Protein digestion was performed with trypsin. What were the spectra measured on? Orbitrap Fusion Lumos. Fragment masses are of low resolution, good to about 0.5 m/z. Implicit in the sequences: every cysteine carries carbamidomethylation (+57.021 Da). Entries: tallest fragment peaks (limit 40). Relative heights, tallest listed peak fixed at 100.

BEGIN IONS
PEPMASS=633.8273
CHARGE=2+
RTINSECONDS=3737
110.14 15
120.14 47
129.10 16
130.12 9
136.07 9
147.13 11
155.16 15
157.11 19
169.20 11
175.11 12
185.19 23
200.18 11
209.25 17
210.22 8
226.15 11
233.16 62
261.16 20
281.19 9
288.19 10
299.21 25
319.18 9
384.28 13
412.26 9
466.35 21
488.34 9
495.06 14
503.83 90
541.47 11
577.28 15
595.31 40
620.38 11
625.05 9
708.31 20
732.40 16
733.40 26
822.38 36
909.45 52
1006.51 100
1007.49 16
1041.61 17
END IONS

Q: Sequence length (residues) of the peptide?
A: 11 residues in total.

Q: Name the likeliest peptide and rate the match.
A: IFPSNIEFSGR (near certain)

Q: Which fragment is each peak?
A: Imm-F 120.14, y1-18 157.11, y1 175.11, a2 233.16, b2 261.16, y3 319.18, y4 466.35, y9(2+) 503.83, y5-18 or y10(2+) 577.28, y5 595.31, p-18(2+) 625.05, y6 708.31, y7 822.38, y8 909.45, y9 1006.51, y9+i 1007.49

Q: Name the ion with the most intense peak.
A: The ion observed at m/z 1006.51 is y9. It represents the last 9 residues (PSNIEFSGR), charge 1+.

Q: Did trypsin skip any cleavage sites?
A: No missed sites.

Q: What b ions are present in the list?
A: b2.